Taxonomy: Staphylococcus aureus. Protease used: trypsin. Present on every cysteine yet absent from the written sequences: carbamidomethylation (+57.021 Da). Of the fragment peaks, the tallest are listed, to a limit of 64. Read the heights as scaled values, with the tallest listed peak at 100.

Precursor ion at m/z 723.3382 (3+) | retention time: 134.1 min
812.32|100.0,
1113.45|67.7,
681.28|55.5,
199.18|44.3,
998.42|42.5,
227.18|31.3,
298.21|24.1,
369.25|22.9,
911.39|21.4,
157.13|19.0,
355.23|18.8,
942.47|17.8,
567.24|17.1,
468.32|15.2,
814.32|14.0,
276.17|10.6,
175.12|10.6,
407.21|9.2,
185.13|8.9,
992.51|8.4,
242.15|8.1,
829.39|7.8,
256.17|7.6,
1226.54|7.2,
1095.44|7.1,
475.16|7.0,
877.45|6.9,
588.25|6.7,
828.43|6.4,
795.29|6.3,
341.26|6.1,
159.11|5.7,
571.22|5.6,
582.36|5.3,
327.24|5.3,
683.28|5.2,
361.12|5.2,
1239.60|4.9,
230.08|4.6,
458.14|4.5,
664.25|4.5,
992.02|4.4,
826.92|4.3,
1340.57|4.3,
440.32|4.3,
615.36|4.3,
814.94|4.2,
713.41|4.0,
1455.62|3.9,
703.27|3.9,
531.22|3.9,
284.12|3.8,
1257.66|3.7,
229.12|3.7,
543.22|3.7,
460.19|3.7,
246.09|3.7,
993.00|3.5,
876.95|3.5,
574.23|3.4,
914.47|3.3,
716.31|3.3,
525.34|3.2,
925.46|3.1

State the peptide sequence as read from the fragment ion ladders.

For the precursor at m/z 723.3382 in charge state 3+, the neutral mass is 2166.993 Da.

The y ions, taken from the C-terminus, build up from water plus a proton (19.018):
y1 175.12: +156.10 = R
y2 276.17: +101.05 = T
y3 407.21: +131.04 = M
y4 567.24: +160.03 = C(+57.02)
y5 681.28: +114.04 = N
y6 812.32: +131.04 = M
y7 911.39: +99.07 = V
y8 998.42: +87.03 = S
y9 1113.45: +115.03 = D
y10 1226.54: +113.09 = L/I
y11 1340.57: +114.03 = N
y12 1455.62: +115.05 = D
Remaining mass between the last y ion and MH+: 712.38 = a gap of unknown composition

b series | from N-terminus | start H+ (1.007):
b2 227.18: +226.17 = a mass that would fit L/I + L/I
b3 298.21: +71.03 = A
b4 369.25: +71.04 = A
b5 468.32: +99.07 = V
b6 525.34: +57.02 = G
b7 582.36: +57.02 = G
b9 828.43: +246.07 = a gap that fits D + M (order open)
b10 942.47: +114.04 = N

Between the cleavages of b 582.36 and y 1455.62, by the precursor mass: 131.03 = M

These singly charged ions give only part of the sequence: {226.17}AAVGGMDNLDSVMNCMTR. L stands for leucine or isoleucine, which have the same mass.

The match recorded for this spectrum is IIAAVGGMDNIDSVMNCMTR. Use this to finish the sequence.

Gap 226.17 -> II (226.168)
Peptide mass: 2166.989 Da (calculated).

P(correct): 99%
Peak assignments:
- IA-28 internal, 157.13
- y1, 175.12
- IA internal, 185.13
- a2, 199.18
- b2, 227.18
- ID internal, 229.12
- DN internal, 230.08
- AAV internal, 242.15
- MN internal, 246.09
- IAA internal, 256.17
- y2, 276.17
- y4(2+), 284.12
- b3, 298.21
- a4, 341.26
- IAAV internal, 355.23
- MDN internal, 361.12
- b4, 369.25
- y3, 407.21
- a5, 440.32
- b5, 468.32
- b6, 525.34
- y4, 567.24
- b7, 582.36
- y5-17, 664.25
- y5, 681.28
- y6-17, 795.29
- y6, 812.32
- b9, 828.43
- y7, 911.39
- a10, 914.47
- b10-17, 925.46
- b10, 942.47
- y8, 998.42
- y9-18, 1095.44
- y9, 1113.45
- y10, 1226.54
- b13-18, 1239.60
- y11, 1340.57
- y12, 1455.62